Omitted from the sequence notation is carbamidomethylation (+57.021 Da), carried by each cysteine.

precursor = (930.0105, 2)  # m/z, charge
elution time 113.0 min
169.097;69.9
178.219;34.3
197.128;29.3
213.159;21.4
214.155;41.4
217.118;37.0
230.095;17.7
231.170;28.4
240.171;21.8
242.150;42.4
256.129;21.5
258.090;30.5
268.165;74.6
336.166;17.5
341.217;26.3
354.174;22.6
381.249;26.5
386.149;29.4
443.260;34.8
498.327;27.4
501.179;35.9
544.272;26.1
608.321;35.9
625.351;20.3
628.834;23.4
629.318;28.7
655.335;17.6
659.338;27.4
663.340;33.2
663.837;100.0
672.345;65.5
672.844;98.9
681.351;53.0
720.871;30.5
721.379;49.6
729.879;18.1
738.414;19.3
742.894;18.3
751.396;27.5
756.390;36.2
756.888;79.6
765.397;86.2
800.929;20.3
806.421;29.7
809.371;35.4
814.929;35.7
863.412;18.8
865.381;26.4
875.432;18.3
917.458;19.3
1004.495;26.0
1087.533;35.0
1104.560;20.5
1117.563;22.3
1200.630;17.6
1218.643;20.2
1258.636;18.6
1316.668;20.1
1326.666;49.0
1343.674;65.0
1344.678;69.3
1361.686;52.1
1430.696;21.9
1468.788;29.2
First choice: QLVFHIGHGDLGSPAVLV
Reliability: very likely
PTMs: none
Molecular formula: C86H135N23O23
Precursor mass error: -2.0 ppm
Cleavages seen: 8 of 17
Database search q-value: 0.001
What each peak is: b13-NH3^2 672.844; b15^2 765.397; b15-NH3^2 756.888; internal PAV 268.165; internal PA 169.097; b13-NH3 1344.678; b13-H2O^2 672.345; b13-H2O 1343.674; b13^2 681.351; b13 1361.686; b14-H2O^2 isotope 721.379; b2 242.150; a2 214.155; b15-H2O^2 756.390; b5-NH3 608.321; b16^2 814.929; b10-NH3 1087.533; b14-H2O^2 720.871; b16-NH3^2 806.421; b12-NH3^2 629.318; y2 231.170; y5 498.327; internal PAVL 381.249; b3 341.217; b10-NH3^2 544.272; b12-H2O^2 628.834; internal SPA 256.129; y2-H2O 213.159; b10 1104.560; b5 625.351; b14^2 729.879

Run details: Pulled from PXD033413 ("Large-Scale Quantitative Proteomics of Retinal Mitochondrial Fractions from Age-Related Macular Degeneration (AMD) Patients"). Biological source: Homo sapiens. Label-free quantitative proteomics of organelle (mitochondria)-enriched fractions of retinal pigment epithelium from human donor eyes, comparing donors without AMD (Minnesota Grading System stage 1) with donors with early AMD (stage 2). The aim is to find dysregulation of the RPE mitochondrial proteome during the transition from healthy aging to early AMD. Conditions of this sample: material: retinal pigment epithelium, organelle-enriched fraction; clinical group: early AMD (Minnesota Grading System stage 2). Digestion: trypsin. Spectra from Orbitrap Fusion Lumos.